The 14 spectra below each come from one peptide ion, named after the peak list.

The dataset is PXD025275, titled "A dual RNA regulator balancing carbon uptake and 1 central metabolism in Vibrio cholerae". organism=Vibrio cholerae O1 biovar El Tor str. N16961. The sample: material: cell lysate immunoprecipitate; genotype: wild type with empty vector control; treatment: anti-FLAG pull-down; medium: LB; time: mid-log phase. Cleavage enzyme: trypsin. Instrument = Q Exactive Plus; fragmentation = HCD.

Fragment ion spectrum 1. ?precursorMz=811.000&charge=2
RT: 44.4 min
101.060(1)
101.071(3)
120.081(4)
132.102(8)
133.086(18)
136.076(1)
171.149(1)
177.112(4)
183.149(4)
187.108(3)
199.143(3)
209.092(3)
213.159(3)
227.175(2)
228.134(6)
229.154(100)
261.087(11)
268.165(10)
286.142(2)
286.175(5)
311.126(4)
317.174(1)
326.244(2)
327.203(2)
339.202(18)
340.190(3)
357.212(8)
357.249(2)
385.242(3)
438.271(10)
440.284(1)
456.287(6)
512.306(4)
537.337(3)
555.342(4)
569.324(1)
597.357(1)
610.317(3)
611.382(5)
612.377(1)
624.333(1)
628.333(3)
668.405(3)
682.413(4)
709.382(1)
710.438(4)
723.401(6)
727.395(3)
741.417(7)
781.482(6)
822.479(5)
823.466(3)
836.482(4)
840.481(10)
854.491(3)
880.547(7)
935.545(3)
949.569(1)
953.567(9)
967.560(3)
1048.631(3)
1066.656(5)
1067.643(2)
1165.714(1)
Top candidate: VSVVAVDGIILVVQPI - 99%
Matched peaks: immonium Q 101.07; y1 132.10; int VV-CO 171.15; b2 187.11; int VV 199.14; int LV 213.16; int II 227.18; int VQ 228.13; y2 229.15; b3-H2O 268.17; b3 286.18; int ILV 326.24; int VVQ 327.20; y3-H2O 339.20; y3-NH3 340.19; y3 357.21; a4 357.25; b4 385.24; b5-H2O 438.27; int LVVQ 440.28; b6-H2O 537.34; b6 555.34; b8-H2O 709.38; b8 727.40; b9-H2O 822.48; b9 840.48; b10-H2O 935.55; b10 953.57; b11-H2O 1048.63; b11 1066.66; b12 1165.71

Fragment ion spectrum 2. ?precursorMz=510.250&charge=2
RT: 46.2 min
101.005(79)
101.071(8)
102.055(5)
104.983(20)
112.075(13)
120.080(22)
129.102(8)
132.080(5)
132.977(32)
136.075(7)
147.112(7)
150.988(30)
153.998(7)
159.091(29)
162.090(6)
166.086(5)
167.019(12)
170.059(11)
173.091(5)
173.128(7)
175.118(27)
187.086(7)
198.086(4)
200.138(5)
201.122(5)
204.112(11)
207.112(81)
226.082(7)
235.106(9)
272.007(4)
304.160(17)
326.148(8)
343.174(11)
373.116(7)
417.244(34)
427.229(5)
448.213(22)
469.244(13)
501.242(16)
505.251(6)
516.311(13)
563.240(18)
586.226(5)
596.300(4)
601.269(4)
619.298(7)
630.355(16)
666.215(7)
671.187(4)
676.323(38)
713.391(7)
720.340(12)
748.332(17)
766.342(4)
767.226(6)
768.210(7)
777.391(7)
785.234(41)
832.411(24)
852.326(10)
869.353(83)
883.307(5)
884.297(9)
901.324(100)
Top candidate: QNM(ox)NVLER - 90%
Matched peaks: a1 101.07; immonium E 102.06; y1 175.12; b2-NH3 226.08; y2 304.16; b3-NH3 373.12; y3 417.24; prec-H2O++ 501.24; y4 516.31; b5-NH3 586.23; y5 630.36; y6-CH4SO 713.39; y6 777.39

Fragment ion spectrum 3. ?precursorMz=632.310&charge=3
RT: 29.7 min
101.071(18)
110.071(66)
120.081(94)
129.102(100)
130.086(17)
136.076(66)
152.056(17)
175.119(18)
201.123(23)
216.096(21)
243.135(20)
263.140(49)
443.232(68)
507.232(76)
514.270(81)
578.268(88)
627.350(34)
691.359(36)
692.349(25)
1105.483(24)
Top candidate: VYMQPAAEGTGVIAGGAM(ox)R - 90%
Matched peaks: immonium Q 101.07; immonium Y 136.08; y1 175.12; int GTG 216.10; b2 263.14; y5-CH4SO 443.23; y5 507.23; y6-CH4SO 514.27; y6 578.27; y7 691.36; b11 1105.48

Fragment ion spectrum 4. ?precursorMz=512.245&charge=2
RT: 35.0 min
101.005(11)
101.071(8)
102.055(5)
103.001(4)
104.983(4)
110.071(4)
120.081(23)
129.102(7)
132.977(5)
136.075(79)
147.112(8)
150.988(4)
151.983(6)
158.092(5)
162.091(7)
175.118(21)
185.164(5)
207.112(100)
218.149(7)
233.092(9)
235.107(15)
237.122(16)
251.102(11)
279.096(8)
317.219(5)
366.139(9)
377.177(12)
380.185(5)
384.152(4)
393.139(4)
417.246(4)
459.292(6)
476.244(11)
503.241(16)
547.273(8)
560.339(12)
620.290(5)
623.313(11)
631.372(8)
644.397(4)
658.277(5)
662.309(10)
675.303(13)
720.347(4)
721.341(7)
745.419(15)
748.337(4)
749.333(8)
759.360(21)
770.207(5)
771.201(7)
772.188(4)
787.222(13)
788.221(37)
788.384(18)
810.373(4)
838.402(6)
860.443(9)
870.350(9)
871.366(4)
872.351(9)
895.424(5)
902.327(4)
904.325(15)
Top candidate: QGGGTFVSDR - 99%
Matched peaks: a1 101.07; immonium F 120.08; a2 158.09; y1 175.12; y3 377.18; b5-NH3 384.15; y4 476.24; prec-H2O++ 503.24; y5 623.31; y8 838.40; y9 895.42

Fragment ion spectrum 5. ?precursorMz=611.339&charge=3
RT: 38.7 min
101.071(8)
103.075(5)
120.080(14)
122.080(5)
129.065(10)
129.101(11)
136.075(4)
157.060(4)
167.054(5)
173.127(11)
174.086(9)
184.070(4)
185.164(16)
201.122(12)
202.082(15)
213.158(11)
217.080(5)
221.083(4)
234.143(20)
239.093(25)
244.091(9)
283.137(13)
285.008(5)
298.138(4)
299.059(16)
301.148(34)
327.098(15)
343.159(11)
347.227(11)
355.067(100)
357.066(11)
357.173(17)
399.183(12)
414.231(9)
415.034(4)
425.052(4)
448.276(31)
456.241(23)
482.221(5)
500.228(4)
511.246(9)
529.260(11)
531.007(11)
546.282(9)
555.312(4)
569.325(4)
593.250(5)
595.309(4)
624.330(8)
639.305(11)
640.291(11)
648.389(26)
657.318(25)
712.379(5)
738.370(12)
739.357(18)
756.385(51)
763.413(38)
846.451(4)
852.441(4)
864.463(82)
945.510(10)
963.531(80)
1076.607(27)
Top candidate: NSVLDQVIVTDSITLSK - 99%
Matched peaks: immonium Q 101.07; y1-H2O 129.10; int VT-CO 173.13; a2 174.09; b2-H2O 184.07; int VL-CO 185.16; int VT 201.12; b2 202.08; int VL 213.16; int TD 217.08; y2 234.14; int DQ 244.09; b3-H2O 283.14; b3 301.15; int DQV 343.16; y3 347.23; int LDQ 357.17; b4 414.23; y4 448.28; int VLDQ 456.24; b5-H2O 511.25; b5 529.26; b6-H2O 639.31; b6-NH3 640.29; y6 648.39; b6 657.32; b7-H2O 738.37; b7-NH3 739.36; b7 756.39; y7 763.41; y8-H2O 846.45; b8-NH3 852.44; y8 864.46; y9-H2O 945.51; y9 963.53; y10 1076.61

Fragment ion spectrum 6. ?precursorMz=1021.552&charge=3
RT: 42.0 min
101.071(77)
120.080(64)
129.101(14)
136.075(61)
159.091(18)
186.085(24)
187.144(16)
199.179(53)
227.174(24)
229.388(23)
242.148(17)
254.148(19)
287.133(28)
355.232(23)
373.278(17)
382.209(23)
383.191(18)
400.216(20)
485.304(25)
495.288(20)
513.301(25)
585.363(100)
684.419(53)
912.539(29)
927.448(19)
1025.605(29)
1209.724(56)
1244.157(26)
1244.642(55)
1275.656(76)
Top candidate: LLQGTPGM(ox)SGATITSDGHIALILDVPDLLK - 90%
Matched peaks: immonium Q 101.07; y1-H2O 129.10; int QG 186.09; y3++ 187.14; a2 199.18; b2 227.17; int LQ 242.15; int QGT 287.13; b3 355.23; y3 373.28; int LQGT 400.22; a5 485.30; b5-H2O 495.29; b5 513.30; y5 585.36; y6 684.42; y8 912.54; b19++ 927.45; y9 1025.61; y11 1209.72; y25++ 1275.66

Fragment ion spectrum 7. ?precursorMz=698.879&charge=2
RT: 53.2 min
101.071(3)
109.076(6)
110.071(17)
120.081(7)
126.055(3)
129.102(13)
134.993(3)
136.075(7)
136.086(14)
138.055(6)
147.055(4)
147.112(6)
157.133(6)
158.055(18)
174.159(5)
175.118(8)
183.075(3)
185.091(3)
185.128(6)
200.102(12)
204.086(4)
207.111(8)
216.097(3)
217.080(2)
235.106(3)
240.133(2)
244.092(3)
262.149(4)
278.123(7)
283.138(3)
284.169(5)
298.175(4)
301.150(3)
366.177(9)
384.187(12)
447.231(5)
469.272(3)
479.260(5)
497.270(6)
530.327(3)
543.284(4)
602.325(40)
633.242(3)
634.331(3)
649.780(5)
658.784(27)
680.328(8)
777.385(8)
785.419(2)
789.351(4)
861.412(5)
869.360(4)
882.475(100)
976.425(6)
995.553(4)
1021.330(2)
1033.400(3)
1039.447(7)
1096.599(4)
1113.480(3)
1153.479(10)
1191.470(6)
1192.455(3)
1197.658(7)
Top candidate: AQTTIPGGVNSPVR - 90%
Matched peaks: immonium Q 101.07; y1 175.12; b2-NH3 183.08; b2 200.10; b3-H2O 283.14; b3 301.15; b4-H2O 384.19; b5-H2O 497.27; y8 785.42; y9 882.48; y10 995.55; y11 1096.60; y12 1197.66

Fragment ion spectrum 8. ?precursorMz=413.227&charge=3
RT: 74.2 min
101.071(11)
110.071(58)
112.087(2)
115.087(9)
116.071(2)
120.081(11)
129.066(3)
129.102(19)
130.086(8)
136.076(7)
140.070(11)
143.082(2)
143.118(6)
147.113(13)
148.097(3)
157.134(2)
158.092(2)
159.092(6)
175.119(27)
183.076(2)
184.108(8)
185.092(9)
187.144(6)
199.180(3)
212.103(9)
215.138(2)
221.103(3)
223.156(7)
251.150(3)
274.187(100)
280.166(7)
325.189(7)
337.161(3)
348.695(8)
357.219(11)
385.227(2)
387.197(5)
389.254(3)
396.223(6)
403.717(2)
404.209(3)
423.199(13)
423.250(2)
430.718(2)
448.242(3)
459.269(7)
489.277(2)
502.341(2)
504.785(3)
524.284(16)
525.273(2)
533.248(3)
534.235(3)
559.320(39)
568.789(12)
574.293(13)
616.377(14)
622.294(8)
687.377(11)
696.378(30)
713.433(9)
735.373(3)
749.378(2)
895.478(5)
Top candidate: QTLAQHGIDVR - 99%
Matched peaks: a1 101.07; immonium H 110.07; immonium R-NH3 112.09; y1-NH3 158.09; y1 175.12; int TL-CO 187.14; b2-H2O 212.10; int TL 215.14; y2 274.19; y5++ 280.17; b3-H2O 325.19; int AQH 337.16; y6++ 348.70; b4-H2O 396.22; y7-H2O++ 403.72; y7-NH3++ 404.21; int HGID 423.20; y8++ 448.24; y9++ 504.79; b5-H2O 524.28; b5-NH3 525.27; y5 559.32; y6 696.38; y8 895.48

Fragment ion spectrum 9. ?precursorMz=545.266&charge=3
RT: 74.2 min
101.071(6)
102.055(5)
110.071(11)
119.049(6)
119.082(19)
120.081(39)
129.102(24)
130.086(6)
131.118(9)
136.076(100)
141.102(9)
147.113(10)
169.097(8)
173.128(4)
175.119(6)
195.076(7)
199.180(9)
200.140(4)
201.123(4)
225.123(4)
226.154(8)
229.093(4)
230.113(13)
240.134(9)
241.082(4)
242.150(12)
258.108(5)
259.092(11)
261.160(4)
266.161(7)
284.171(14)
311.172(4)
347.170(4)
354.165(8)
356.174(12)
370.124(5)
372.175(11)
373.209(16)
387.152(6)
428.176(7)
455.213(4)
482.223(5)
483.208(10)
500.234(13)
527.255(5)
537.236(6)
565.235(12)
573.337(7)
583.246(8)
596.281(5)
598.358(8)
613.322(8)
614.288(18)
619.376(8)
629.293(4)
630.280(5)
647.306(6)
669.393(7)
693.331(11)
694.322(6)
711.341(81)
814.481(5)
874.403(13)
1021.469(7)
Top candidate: IQEELFYPSNEHK - 98%
Matched peaks: immonium Q 101.07; immonium E 102.06; immonium H 110.07; immonium F 120.08; y1-H2O 129.10; y1-NH3 130.09; immonium Y 136.08; y1 147.11; b2-NH3 225.12; int QE-CO 230.11; int EE-H2O 241.08; b2 242.15; int QE 258.11; int EE 259.09; int LF 261.16; y2-H2O 266.16; y2 284.17; y6-H2O++ 347.17; b3-NH3 354.17; y6++ 356.17; int EEL 372.18; int QEE 387.15; int PSNE 428.18; b4-H2O 482.22; b4-NH3 483.21; b4 500.23; y4 527.26; int PSNEH 565.24; b5 613.32; y5 614.29; y6-H2O 693.33; y6 711.34; y7 874.40; y8 1021.47

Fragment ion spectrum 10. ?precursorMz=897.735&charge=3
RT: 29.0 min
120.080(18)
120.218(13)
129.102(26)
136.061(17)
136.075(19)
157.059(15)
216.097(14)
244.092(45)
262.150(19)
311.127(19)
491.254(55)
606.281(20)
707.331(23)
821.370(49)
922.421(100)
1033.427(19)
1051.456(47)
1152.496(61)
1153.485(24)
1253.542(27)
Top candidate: SSSAYDQIELESQTTETNTDTQSR - 90%
Matched peaks: immonium Y 136.08; b2-H2O 157.06; int SQ 216.10; b3-H2O 244.09; y2 262.15; y4 491.25; y5 606.28; y6 707.33; y7 821.37; y8 922.42; y9 1051.46; y10 1152.50; y11 1253.54

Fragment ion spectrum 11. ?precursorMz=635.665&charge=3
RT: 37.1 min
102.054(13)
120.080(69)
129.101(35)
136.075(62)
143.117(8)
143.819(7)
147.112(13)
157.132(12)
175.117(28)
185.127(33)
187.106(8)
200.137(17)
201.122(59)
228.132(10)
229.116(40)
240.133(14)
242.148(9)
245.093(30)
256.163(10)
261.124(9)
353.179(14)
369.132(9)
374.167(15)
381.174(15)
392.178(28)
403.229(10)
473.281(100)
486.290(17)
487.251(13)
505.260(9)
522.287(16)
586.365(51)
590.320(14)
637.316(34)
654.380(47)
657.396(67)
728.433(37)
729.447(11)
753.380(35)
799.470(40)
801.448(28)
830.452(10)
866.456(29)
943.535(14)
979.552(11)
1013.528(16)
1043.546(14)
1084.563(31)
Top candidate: EVYLIDEPM(ox)AAAIGAGLR - 99%
Matched peaks: a1 102.05; immonium Y 136.08; int AI-CO 157.13; y1 175.12; int AI 185.13; a2 201.12; b2 229.12; int AIG 242.15; int PM(ox) 245.09; int AAI 256.16; b3-H2O 374.17; b3 392.18; y5 473.28; b4-H2O 487.25; b4 505.26; y11++ 522.29; y6 586.37; y7 657.40; y8 728.43; y9 799.47; y11-CH4SO 979.55; y11 1043.55

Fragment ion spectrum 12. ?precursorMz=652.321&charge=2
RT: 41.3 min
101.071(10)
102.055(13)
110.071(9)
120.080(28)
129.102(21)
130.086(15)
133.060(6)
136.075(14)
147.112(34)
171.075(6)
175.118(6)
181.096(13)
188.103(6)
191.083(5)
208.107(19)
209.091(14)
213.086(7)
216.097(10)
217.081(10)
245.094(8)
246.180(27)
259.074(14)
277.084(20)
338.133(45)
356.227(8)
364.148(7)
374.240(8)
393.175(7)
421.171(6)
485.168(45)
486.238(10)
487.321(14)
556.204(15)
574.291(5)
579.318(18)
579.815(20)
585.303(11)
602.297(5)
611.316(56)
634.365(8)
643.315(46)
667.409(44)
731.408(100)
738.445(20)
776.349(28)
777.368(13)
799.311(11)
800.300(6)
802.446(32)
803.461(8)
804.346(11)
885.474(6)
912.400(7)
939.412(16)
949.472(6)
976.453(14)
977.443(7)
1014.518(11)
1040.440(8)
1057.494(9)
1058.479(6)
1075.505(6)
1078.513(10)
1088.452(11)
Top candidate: QPEM(ox)APM(ox)LQVK - 99%
Matched peaks: a1 101.07; immonium E 102.06; y1-H2O 129.10; y1-NH3 130.09; y1 147.11; b2-H2O 208.11; b2-NH3 209.09; int PM(ox) 245.09; y2 246.18; int EM(ox)-H2O 259.07; int EM(ox) 277.08; b3-NH3 338.13; y3-H2O 356.23; y3 374.24; b4-NH3 485.17; int PM(ox)LQ 486.24; y4 487.32; b5-NH3 556.20; int PM(ox)LQV 585.30; y5 634.37; prec-H2O++ 643.32; y6-CH4SO 667.41; y6 731.41; y7-CH4SO 738.45; b7-H2O 799.31; b7-NH3 800.30; y7 802.45; b8-H2O 912.40; y8 949.47; y9-CH4SO 1014.52; b9-H2O 1040.44; b9 1058.48; y9 1078.51

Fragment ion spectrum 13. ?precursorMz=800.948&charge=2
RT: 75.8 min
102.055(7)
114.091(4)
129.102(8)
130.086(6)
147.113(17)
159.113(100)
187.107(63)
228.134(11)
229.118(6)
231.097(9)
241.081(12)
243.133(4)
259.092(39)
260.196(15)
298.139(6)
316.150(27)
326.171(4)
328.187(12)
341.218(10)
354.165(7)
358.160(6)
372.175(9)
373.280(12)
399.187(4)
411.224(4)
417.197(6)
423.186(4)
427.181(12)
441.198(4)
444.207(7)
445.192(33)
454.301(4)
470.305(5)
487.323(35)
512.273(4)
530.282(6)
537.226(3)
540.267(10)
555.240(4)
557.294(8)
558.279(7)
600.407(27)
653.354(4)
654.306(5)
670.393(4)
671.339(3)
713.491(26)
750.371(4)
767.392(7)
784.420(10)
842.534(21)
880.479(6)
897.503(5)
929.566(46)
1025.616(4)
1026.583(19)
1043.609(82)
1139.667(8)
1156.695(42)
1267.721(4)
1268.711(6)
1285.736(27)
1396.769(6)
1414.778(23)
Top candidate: SVEELNSELLNLLK - 90%
Matched peaks: immonium E 102.06; y1-H2O 129.10; y1-NH3 130.09; y1 147.11; a2 159.11; b2 187.11; int LN 228.13; int VE 229.12; int EE-CO 231.10; int EE-H2O 241.08; int EL 243.13; int EE 259.09; y2 260.20; b3-H2O 298.14; b3 316.15; int LLN 341.22; int EEL-H2O 354.17; int VEE 358.16; int EEL 372.18; y3 373.28; a4 417.20; b4-H2O 427.18; int ELNS 444.21; b4 445.19; int LLNL 454.30; y4 487.32; a5 530.28; b5-H2O 540.27; b5 558.28; y5 600.41; b6-H2O 654.31; y6 713.49; y7 842.53; y8 929.57; y9-NH3 1026.58; y9 1043.61; y10-NH3 1139.67; y10 1156.70; y11-H2O 1267.72; y11-NH3 1268.71; y11 1285.74; y12-H2O 1396.77; y12 1414.78

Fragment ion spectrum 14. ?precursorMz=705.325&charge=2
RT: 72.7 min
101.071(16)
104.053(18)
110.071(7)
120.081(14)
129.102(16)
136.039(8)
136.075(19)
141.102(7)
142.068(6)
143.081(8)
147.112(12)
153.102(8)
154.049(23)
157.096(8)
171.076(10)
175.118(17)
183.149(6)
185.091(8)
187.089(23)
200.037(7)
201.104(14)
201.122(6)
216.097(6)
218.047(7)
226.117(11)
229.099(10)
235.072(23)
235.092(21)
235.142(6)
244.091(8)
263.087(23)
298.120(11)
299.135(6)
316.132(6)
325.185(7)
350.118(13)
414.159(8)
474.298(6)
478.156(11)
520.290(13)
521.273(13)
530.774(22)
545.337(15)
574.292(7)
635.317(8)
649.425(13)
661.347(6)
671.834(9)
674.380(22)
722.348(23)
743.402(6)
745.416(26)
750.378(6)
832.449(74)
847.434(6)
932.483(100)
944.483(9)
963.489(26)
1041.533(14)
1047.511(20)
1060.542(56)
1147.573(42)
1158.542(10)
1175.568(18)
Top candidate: SM(ox)QDPISDMLTR - 99%
Matched peaks: immonium Q 101.07; immonium M 104.05; b2-CH4SO 171.08; y1 175.12; b2 235.07; b3-CH4SO 299.14; b4-CH4SO 414.16; b4 478.16; y4 520.29; y5 635.32; y6 722.35; y8 932.48; y9 1047.51; y10-NH3 1158.54; y10 1175.57